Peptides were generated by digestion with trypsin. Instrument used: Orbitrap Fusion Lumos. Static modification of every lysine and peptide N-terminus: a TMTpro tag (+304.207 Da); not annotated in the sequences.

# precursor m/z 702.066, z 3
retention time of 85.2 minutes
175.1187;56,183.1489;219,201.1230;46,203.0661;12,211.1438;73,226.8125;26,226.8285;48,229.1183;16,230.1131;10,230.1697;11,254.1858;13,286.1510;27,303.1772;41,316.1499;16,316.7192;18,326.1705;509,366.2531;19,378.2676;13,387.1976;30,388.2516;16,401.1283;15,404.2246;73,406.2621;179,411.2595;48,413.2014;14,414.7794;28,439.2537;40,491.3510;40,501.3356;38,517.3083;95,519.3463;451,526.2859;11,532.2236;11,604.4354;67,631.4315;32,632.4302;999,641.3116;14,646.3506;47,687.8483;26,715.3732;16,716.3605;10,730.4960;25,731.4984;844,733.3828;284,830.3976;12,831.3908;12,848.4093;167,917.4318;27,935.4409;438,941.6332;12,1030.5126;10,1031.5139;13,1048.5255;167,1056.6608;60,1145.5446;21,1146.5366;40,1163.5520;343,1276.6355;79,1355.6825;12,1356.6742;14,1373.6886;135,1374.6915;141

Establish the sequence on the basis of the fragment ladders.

The precursor at m/z 702.066, charge 3+, has a neutral mass of 2103.176 Da.

Beginning at water plus a proton (19.018), read the y ions from the C-terminus:
y1 175.1187: +156.1009 = R
y2 303.1772: +128.0585 = Q
y3 404.2246: +101.0474 = T
y4 517.3083: +113.0837 = L/I
y5 646.3506: +129.0423 = E
y6 733.3828: +87.0322 = S
y7 848.4093: +115.0265 = D
y8 935.4409: +87.0316 = S
y9 1048.5255: +113.0846 = L/I
y10 1163.5520: +115.0265 = D
y11 1276.6355: +113.0835 = L/I
y12 1373.6886: +97.0531 = P
Delta mass, final y ion to intact peptide (MH+): 730.49 = an open gap

In the b series, reading runs from the N-terminus and begins at a proton (1.007):
b1 406.2621: +405.2548 = T with the terminal +304.21
b2 519.3463: +113.0842 = L/I
b3 632.4302: +113.0839 = L/I
b4 731.4984: +99.0682 = V
b6 941.6332: +210.1348 = possibly L/I + P
b7 1056.6608: +115.0276 = D

Spectrum assigned to TILVPIDISDSELTQR (calc. 2103.175 Da). Caveat: nothing in these steps tells L from I.

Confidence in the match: 99%
Annotation: 175.1187 is y1 +R; 303.1772 is y2 +Q; 404.2246 is y3 +T; 517.3083 is y4 +L; 646.3506 is y5 +E; 733.3828 is y6 +S; 848.4093 is y7 +D; 935.4409 is y8 +S; 1048.5255 is y9 +I; 1163.5520 is y10 +D; 1276.6355 is y11 +I; 1373.6886 is y12 +P; 406.2621 is b1 +T; 519.3463 is b2 +I; 632.4302 is b3 +L; 731.4984 is b4 +V; 941.6332 is b6 +PI; 1056.6608 is b7 +D; 286.1510 is y2-NH3; 387.1976 is y3-NH3; 715.3732 is y6-H2O; 716.3605 is y6-NH3; 830.3976 is y7-H2O; 831.3908 is y7-NH3; 917.4318 is y8-H2O; 1030.5126 is y9-H2O; 1145.5446 is y10-H2O; 1355.6825 is y12-H2O; 1356.6742 is y12-NH3; 501.3356 is b2-H2O; 378.2676 is a1; 491.3510 is a2; 604.4354 is a3; 183.1489 is int(PI-CO); 201.1230 is int(IS); 203.0661 is int(SD); 211.1438 is int(PI); 229.1183 is int(ID); 230.1131 is int(TQ); 316.1499 is int(DIS); 326.1705 is int(PID); 439.2537 is int(PIDI); 526.2859 is int(PIDIS); 641.3116 is int(PIDISD); 1031.5139 is y9-H2O isotope; 1374.6915 is y12 isotope